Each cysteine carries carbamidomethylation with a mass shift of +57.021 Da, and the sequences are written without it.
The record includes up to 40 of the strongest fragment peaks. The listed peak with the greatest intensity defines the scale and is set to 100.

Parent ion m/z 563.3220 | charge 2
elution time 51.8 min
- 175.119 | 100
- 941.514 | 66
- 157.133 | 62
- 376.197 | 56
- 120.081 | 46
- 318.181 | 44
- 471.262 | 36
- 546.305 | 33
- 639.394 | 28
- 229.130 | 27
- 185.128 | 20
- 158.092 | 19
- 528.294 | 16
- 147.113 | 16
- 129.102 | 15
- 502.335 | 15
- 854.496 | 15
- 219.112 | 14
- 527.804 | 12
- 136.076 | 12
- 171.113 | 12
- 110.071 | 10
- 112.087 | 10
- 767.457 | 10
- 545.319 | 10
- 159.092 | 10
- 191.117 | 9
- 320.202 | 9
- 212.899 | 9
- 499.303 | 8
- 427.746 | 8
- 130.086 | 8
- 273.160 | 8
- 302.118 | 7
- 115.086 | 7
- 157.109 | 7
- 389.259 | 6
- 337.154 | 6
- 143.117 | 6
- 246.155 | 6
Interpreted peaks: y1 at 175.119; y8 at 941.514; a2 at 157.133; y8(2+) at 471.262; y5 at 639.394; b2 at 185.128; y1-NH3 at 158.092; y4 at 502.335; y9(2+) at 527.804; imm H at 110.071; imm R-NH3 at 112.087; y6 at 767.457; y5(2+) at 320.202; y7(2+) at 427.746; y1-H2O at 157.109
Interpretation: AISSQHLTLR
Confidence in the match: 0.99
PTMs: none; Molecular formula: C48H84N16O15; Calculated monoisotopic mass: 1124.6302 Da; Intensity explained: 50%; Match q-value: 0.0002; Source protein: Protein 4.2 (Epb42, P49222); Position in protein: 25-34; Order not fixed by the main ion series: L7-L9

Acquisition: Sample organism: Mus musculus. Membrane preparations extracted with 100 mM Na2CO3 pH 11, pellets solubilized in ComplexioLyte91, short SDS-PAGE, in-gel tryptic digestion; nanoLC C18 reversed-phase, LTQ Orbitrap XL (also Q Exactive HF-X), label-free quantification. Recorded for this sample: genotype: wild type; material: spleen; extract: integral membrane fraction (carbonate-extracted); time: adult. Digestion protease: trypsin.